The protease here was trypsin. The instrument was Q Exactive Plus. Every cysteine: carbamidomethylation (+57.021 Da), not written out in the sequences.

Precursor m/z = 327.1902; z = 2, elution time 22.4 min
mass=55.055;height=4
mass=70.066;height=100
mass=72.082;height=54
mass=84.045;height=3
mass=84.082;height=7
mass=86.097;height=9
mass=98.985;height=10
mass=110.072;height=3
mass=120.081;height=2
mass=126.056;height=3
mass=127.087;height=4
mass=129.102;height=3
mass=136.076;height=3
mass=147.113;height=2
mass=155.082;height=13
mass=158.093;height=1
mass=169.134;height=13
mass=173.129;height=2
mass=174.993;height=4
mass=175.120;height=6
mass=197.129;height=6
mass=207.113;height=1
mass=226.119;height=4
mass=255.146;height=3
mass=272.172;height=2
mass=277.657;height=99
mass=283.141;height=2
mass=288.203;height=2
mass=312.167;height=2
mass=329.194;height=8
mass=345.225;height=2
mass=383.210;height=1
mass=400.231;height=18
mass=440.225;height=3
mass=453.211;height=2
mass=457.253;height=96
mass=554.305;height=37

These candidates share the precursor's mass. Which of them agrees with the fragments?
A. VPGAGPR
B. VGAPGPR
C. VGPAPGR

Chosen: A (VPGAGPR). For the b and y ions, the match counts are 8 for A, 5 for B and 5 for C.

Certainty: secure, 99%
Peak labels:
70.066 → immonium P
72.082 → immonium V
127.087 → PG-CO internal
155.082 → PG internal
158.093 → y1-NH3
169.134 → a2
175.120 → y1
197.129 → b2
226.119 → PGA internal
255.146 → y2-NH3
272.172 → y2
277.657 → y6(2+)
283.141 → PGAG internal
312.167 → y3-NH3
329.194 → y3
400.231 → y4
440.225 → y5-NH3
457.253 → y5
554.305 → y6